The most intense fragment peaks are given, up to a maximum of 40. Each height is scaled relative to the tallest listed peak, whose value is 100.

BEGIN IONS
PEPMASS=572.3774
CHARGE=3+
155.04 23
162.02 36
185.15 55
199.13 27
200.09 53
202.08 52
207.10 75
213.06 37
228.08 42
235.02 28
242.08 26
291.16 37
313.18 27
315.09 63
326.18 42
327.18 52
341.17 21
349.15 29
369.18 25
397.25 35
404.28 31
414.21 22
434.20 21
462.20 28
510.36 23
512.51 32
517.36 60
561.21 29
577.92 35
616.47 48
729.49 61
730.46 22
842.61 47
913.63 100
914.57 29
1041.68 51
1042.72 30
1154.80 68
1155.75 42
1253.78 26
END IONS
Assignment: FSNLVLQALLVLLK[+8.0142]K[+8.0142]
Posterior probability: 0.99
Modifications: a heavy SILAC label on K14 and a heavy SILAC label on K15
Theoretical neutral mass: 1714.1092 Da
Mass error: +0.7 ppm
Intensity explained: 58%
Cleavages seen: 13 of 14
Protein match: Vesicle-fusing ATPase (NSF, P46459)
Protein positions: 618-632
Stretches of unproven order: F1-S2
Peak annotations:
mz,ion
913.63,y8
207.10,a2
1154.80,y10
729.49,y6
517.36,y4
1041.68,y9
616.47,y5
842.61,y7
1155.75,y10 iso1
291.16,y2
577.92,y10 2+
404.28,y3
1042.72,y9 iso1
914.57,y8 iso1
349.15,b3
561.21,b5
235.02,b2
462.20,b4
1253.78,y11
155.04,y1
730.46,y6 iso1
434.20,a4

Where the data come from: Organism: Homo sapiens. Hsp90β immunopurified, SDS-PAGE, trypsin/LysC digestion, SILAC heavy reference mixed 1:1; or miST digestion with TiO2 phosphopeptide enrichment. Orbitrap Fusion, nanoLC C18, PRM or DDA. MS/MS acquired on Orbitrap Fusion. Fragments were measured at unit resolution, so match them within 0.5 m/z.